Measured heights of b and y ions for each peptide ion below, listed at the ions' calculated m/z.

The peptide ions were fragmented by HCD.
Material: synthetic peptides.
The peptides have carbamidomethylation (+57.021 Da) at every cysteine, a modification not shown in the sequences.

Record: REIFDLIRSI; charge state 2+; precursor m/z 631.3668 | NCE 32
mz[132.102] = 6 "y1"
mz[219.134] = 13 "y2"
mz[286.151] = 5 "b2"
mz[375.235] = 5 "y3"
mz[399.235] = 4 "b3"
mz[488.319] = 14 "y4"
mz[522.303] = 46 "b8++"
mz[546.303] = 6 "b4"
mz[565.819] = 13 "b9++"
mz[601.403] = 88 "y5"
mz[661.330] = 100 "b5"
mz[716.430] = 7 "y6"
mz[774.414] = 37 "b6"
mz[863.499] = 17 "y7"
mz[887.499] = 22 "b7"
mz[976.583] = 20 "y8"
mz[1105.625] = 19 "y9"

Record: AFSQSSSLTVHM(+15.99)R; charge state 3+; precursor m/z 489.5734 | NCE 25
mz[175.119] = 1 "y1"
mz[219.113] = 15 "b2"
mz[230.110] = 1 "y3++"
mz[306.145] = 3 "b3"
mz[322.154] = 2 "y2"
mz[330.168] = 1 "y5++"
mz[386.710] = 1 "y6++"
mz[430.226] = 3 "y7++"
mz[459.213] = 8 "y3"
mz[473.742] = 6 "y8++"
mz[517.258] = 26 "y9++"
mz[558.282] = 3 "y4"
mz[573.283] = 1 "b11++"
mz[581.288] = 10 "y10++"
mz[624.804] = 100 "y11++"
mz[659.329] = 8 "y5"
mz[698.338] = 7 "y12++"
mz[859.445] = 3 "y7"
mz[946.477] = 3 "y8"
mz[1033.510] = 7 "y9"

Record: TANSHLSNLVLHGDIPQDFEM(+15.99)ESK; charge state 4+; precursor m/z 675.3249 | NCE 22
mz[147.113] = 2 "y1"
mz[173.092] = 3 "b2"
mz[234.145] = 3 "y2"
mz[312.659] = 1 "b6++"
mz[320.136] = 1 "y5++"
mz[356.175] = 1 "b7++"
mz[363.187] = 2 "y3"
mz[393.671] = 12 "y6++"
mz[413.196] = 1 "b8++"
mz[451.184] = 6 "y7++"
mz[469.738] = 2 "b9++"
mz[487.248] = 1 "b14+++"
mz[510.223] = 6 "y4"
mz[511.226] = 2 "b5"
mz[519.272] = 1 "b10++"
mz[524.943] = 1 "b15+++"
mz[557.293] = 3 "b16+++"
mz[563.740] = 21 "y9++"
mz[575.814] = 1 "b11++"
mz[599.980] = 4 "b17+++"
mz[624.310] = 1 "b6"
mz[625.305] = 1 "y16+++"
mz[638.322] = 6 "b18+++"
mz[639.265] = 18 "y5"
mz[644.344] = 2 "b12++"
mz[663.319] = 1 "y17+++"
mz[672.855] = 1 "b13++"
mz[687.345] = 1 "b19+++"
mz[730.359] = 14 "b20+++"
mz[730.368] = 14 "b14++"
mz[774.835] = 1 "y13++"
mz[786.334] = 14 "y6"
mz[786.910] = 100 "b15++"
mz[822.385] = 1 "b22+++"
mz[825.385] = 1 "b8"
mz[831.377] = 1 "y14++"
mz[835.436] = 3 "b16++"
mz[842.736] = 2 "y22+++"
mz[866.415] = 1 "y23+++"
mz[880.912] = 1 "y15++"
mz[899.466] = 5 "b17++"
mz[901.361] = 23 "y7"
mz[938.469] = 1 "b9"
mz[956.979] = 12 "b18++"
mz[1029.419] = 3 "y8"
mz[1037.537] = 1 "b10"
mz[1095.035] = 1 "b20++"
mz[1126.472] = 1 "y9"
mz[1572.813] = 1 "b15"

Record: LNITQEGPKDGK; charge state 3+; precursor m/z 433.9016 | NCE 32
mz[147.113] = 36 "y1"
mz[204.134] = 70 "y2"
mz[228.134] = 100 "b2"
mz[301.169] = 2 "y6++"
mz[319.161] = 61 "y3"
mz[365.690] = 3 "y7++"
mz[429.719] = 17 "y8++"
mz[447.256] = 8 "y4"
mz[480.243] = 72 "y9++"
mz[536.785] = 19 "y10++"
mz[544.309] = 22 "y5"
mz[577.296] = 3 "b11++"
mz[593.807] = 10 "y11++"
mz[601.330] = 67 "y6"
mz[730.373] = 48 "y7"
mz[858.432] = 15 "y8"
mz[959.479] = 59 "y9"

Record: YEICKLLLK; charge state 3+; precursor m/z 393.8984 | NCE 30
mz[147.113] = 100 "y1"
mz[260.197] = 48 "y2"
mz[293.113] = 36 "b2"
mz[373.281] = 26 "y3"
mz[387.749] = 28 "y6++"
mz[444.291] = 57 "y7++"
mz[486.365] = 31 "y4"
mz[508.812] = 8 "y8++"
mz[614.460] = 14 "y5"
mz[774.491] = 62 "y6"

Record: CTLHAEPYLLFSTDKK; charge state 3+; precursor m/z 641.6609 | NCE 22
mz[147.113] = 8 "y1"
mz[262.086] = 7 "b2"
mz[275.208] = 63 "y2"
mz[363.195] = 26 "y6++"
mz[375.170] = 7 "b3"
mz[405.184] = 18 "b7++"
mz[419.737] = 30 "y7++"
mz[476.279] = 24 "y8++"
mz[486.716] = 22 "b8++"
mz[512.229] = 5 "b4"
mz[543.258] = 86 "b9++"
mz[578.314] = 45 "y5"
mz[599.800] = 49 "b10++"
mz[606.337] = 23 "y10++"
mz[673.334] = 15 "b11++"
mz[706.377] = 25 "y12++"
mz[712.308] = 19 "b6"
mz[725.383] = 100 "y6"
mz[774.906] = 30 "y13++"
mz[824.887] = 30 "b14++"
mz[831.448] = 31 "y14++"
mz[838.467] = 64 "y7"
mz[951.551] = 9 "y8"
mz[972.424] = 41 "b8"
mz[1085.508] = 67 "b9"
mz[1198.593] = 31 "b10"

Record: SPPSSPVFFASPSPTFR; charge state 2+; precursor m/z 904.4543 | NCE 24
mz[175.119] = 6 "y1"
mz[185.092] = 55 "b2"
mz[282.145] = 13 "b3"
mz[369.177] = 15 "b4"
mz[456.209] = 58 "b5"
mz[520.288] = 9 "y4"
mz[553.262] = 3 "b6"
mz[607.320] = 2 "y5"
mz[652.330] = 26 "b7"
mz[676.854] = 10 "y12++"
mz[704.373] = 54 "y6"
mz[720.370] = 7 "y13++"
mz[791.405] = 54 "y7"
mz[799.398] = 21 "b8"
mz[812.412] = 92 "y15++"
mz[860.938] = 67 "y16++"
mz[862.442] = 38 "y8"
mz[946.467] = 21 "b9"
mz[1009.510] = 42 "y9"
mz[1017.504] = 26 "b10"
mz[1104.536] = 23 "b11"
mz[1156.579] = 34 "y10"
mz[1255.647] = 3 "y11"
mz[1288.621] = 2 "b13"
mz[1352.700] = 100 "y12"
mz[1439.732] = 16 "y13"
mz[1526.764] = 7 "y14"
mz[1623.817] = 45 "y15"

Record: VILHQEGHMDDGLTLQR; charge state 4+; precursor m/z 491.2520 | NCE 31
mz[175.119] = 15 "y1"
mz[208.634] = 6 "y3++"
mz[213.160] = 17 "b2"
mz[259.158] = 7 "y4++"
mz[303.178] = 57 "y2"
mz[326.244] = 2 "b3"
mz[416.262] = 63 "y3"
mz[457.746] = 11 "b8++"
mz[463.303] = 5 "b4"
mz[517.309] = 75 "y4"
mz[523.266] = 2 "b9++"
mz[546.255] = 5 "y14+++"
mz[580.779] = 9 "b10++"
mz[583.949] = 5 "y15+++"
mz[591.361] = 2 "b5"
mz[638.293] = 15 "b11++"
mz[666.804] = 100 "b12++"
mz[720.404] = 2 "b6"
mz[723.346] = 9 "b13++"
mz[777.425] = 2 "b7"
mz[802.442] = 2 "y7"
mz[914.484] = 3 "b8"
mz[917.469] = 2 "y8"

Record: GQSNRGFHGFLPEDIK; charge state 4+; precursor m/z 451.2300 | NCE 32
mz[147.113] = 60 "y1"
mz[186.087] = 14 "b2"
mz[260.197] = 83 "y2"
mz[301.163] = 20 "y5++"
mz[375.224] = 19 "y3"
mz[442.710] = 24 "b8++"
mz[471.220] = 59 "b9++"
mz[504.266] = 15 "y4"
mz[539.611] = 25 "y14+++"
mz[543.263] = 2 "b5"
mz[544.755] = 50 "b10++"
mz[601.319] = 100 "y5"
mz[708.375] = 2 "y12++"
mz[714.403] = 11 "y6"
mz[747.353] = 5 "b7"
mz[861.472] = 3 "y7"
mz[918.493] = 6 "y8"
mz[941.434] = 2 "b9"